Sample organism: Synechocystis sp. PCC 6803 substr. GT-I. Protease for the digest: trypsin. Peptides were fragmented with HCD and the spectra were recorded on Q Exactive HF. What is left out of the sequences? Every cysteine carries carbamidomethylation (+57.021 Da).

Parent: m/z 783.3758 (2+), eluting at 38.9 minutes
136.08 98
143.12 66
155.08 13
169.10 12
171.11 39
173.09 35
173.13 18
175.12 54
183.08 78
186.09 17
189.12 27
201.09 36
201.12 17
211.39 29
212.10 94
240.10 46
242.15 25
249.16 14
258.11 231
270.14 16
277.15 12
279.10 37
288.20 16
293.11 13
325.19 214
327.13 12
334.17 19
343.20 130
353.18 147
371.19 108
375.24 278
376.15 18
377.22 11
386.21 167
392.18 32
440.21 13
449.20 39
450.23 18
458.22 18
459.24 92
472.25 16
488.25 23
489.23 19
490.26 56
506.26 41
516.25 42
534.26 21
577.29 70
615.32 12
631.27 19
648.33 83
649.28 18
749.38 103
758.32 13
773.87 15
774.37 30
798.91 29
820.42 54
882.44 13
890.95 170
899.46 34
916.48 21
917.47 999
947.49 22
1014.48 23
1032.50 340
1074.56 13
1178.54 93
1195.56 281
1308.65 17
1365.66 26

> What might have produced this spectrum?
EAGLYDPATASN[+0.9840]SLR
Conf.: firm

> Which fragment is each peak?
136.08 = immonium Y | 143.12 = int. GL-CO | 169.10 = int. PA | 171.11 = int. GL | 173.09 = a2 | 173.13 = int. SL-CO | 175.12 = y1 | 183.08 = b2-H2O | 201.09 = b2 | 201.12 = int. SL | 240.10 = b3-H2O | 242.15 = int. AGL | 249.16 = int. LY-CO | 258.11 = b3 | 270.14 = int. PAT | 277.15 = int. LY | 279.10 = int. YD | 288.20 = y2 | 334.17 = int. GLY | 343.20 = a4 | 353.18 = b4-H2O | 371.19 = b4 | 375.24 = y3 | 376.15 = int. YDP | 392.18 = int. LYD | 449.20 = int. GLYD | 450.23 = y9-H2O++ | 459.24 = y9++ | 472.25 = y4-H2O | 489.23 = int. LYDP | 490.26 = y4 | 506.26 = a5 | 516.25 = b5-H2O | 534.26 = b5 | 577.29 = y5 | 631.27 = b6-H2O | 648.33 = y6 | 649.28 = b6 | 749.38 = y7 | 774.37 = parent-H2O++ | 820.42 = y8 | 899.46 = y9-H2O | 917.47 = y9 | 1014.48 = y10-H2O | 1032.50 = y10 | 1178.54 = y11-NH3 | 1195.56 = y11 | 1308.65 = y12 | 1365.66 = y13

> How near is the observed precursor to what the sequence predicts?
theoretical_mz=783.3757; error=+0.1 ppm.

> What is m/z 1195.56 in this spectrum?
The ion at m/z 1195.56 is y11, corresponding to the last 11 residues (YDPATASNSLR), charge 1+.

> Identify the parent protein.
Phosphoenolpyruvate carboxylase (ppc, P74299), residues 591 to 605.

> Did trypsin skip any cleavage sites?
None.